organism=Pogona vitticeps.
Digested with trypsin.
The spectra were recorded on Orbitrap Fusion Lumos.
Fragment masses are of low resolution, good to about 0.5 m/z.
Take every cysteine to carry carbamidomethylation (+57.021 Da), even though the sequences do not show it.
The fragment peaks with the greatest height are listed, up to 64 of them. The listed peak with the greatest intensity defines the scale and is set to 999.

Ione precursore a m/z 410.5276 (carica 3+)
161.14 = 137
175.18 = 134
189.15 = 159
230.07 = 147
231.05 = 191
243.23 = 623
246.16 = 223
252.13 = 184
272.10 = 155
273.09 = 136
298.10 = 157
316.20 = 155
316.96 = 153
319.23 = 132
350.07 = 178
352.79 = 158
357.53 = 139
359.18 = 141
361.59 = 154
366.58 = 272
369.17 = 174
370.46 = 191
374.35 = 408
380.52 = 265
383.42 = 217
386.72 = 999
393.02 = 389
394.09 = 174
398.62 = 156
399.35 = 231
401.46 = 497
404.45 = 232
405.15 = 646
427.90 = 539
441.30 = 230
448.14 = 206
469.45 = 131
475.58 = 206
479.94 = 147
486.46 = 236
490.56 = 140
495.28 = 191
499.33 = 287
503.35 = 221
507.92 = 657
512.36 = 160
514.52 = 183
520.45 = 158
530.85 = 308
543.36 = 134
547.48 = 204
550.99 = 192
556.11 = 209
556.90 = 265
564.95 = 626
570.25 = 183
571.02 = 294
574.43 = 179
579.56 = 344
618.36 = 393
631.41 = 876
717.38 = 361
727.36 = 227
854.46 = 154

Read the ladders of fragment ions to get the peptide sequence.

The precursor ion at m/z 410.5276 carries charge 3+, so its neutral mass is 1228.561 Da.

Reading the y ions from the C-terminus, with water plus a proton (19.018) as the start:
y1 175.18: +156.16 = R
y2 246.16: +70.98 = A
y3 374.35: +128.19 = K/Q
y4 503.35: +129.00 = E
y5 618.36: +115.01 = D
y6 717.38: +99.02 = V
y7 854.46: +137.08 = H
Going from the last y ion to the whole peptide (MH+): 375.11 = an unresolved gap

Sequence with mass gaps: [375.11 Da]HVDE(K/Q)AR.

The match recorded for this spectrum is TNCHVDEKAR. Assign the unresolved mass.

375.11: TNC(cam), 375.121 by calculation
The peptide's calculated mass is 1228.562 Da.

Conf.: 0.99
Fragment annotation: y1 175.18, y2 246.16, b3-NH3 or y6²⁺ 359.18, y3 374.35, y7²⁺ 427.90, y4 503.35, y8²⁺ 507.92, y9²⁺ 564.95, y5 618.36, y6 717.38, b6 727.36, y7 854.46